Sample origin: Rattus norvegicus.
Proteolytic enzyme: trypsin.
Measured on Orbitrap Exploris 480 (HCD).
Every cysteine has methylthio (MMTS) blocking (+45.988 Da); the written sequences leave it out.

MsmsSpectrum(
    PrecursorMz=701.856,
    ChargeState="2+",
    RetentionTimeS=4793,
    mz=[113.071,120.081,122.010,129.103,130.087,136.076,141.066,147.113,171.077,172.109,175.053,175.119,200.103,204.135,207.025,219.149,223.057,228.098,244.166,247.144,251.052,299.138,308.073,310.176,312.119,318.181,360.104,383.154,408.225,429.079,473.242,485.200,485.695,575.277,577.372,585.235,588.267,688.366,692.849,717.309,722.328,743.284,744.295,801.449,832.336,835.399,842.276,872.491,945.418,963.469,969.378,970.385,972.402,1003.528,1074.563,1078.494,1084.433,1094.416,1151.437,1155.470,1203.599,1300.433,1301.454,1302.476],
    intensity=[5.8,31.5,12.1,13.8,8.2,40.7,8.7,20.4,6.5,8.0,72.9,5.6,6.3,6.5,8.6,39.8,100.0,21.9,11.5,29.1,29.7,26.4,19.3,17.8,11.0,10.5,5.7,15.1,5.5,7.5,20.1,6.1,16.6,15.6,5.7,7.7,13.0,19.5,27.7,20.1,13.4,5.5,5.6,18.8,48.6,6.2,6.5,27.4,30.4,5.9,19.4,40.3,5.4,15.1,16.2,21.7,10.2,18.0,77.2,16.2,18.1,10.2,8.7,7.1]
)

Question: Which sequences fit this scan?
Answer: QAEAMALLAEAER
Est. probability: 99%

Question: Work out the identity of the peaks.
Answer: a2 172.109; y1 175.119; b2 200.103; b3-NH3 312.119; b4-NH3 383.154; y5 575.277; b6-NH3 585.235; y6 688.366; precursor-H2O²⁺ 692.849; y7 801.449; y8 872.491; y9 1003.528; y10 1074.563; y11 1203.599
Further peaks fit a co-eluting peptide: TCGCLDEDYYK, 2+, precursor 701.25. Ions: y1 147.113; b2 251.052; b3 308.073; y2 310.176; y3 473.242; y4 588.267; y5 717.309; y6 832.336; y7 945.418; y8 1094.416; y9 1151.437; y10 1300.433